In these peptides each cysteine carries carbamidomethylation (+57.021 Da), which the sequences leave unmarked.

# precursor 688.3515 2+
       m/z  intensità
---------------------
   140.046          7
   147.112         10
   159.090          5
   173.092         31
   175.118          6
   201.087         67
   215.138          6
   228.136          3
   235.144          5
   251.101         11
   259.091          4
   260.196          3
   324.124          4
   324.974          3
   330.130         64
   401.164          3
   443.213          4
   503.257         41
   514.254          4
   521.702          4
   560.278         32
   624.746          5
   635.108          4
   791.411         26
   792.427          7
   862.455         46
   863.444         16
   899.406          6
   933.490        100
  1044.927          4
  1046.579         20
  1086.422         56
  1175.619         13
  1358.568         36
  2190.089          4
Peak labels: y1 at 147.112 | a2 at 173.092 | b2 at 201.087 | internal EE at 259.091 | y2 at 260.196 | b3 at 330.130 | b4 at 443.213 | b5 at 514.254 | y7 at 791.411 | y8 at 862.455 | y9 at 933.490 | y10 at 1046.579 | y11 at 1175.619
Match: AEEIAASETVDLK - almost certain
PTMs: none
Formula: C58H98N14O24
Calculated mass: 1374.6878 Da
Precursor mass error: +0.4 ppm
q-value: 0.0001
Protein: ATP-dependent RNA helicase A (rha-1, Q22307)
Protein positions: 148-160
Organism: Caenorhabditis elegans

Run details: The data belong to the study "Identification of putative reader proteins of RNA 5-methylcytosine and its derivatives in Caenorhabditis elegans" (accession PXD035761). Sample source (organism): Caenorhabditis elegans. Conditions of this sample: material: whole worm lysate, RNA bait pulldown; time: gravid adult; medium: NGM plates with E. coli HB101. Digested with trypsin. The spectra were recorded on Q Exactive. Note that fragments of known charge are reported as if singly charged.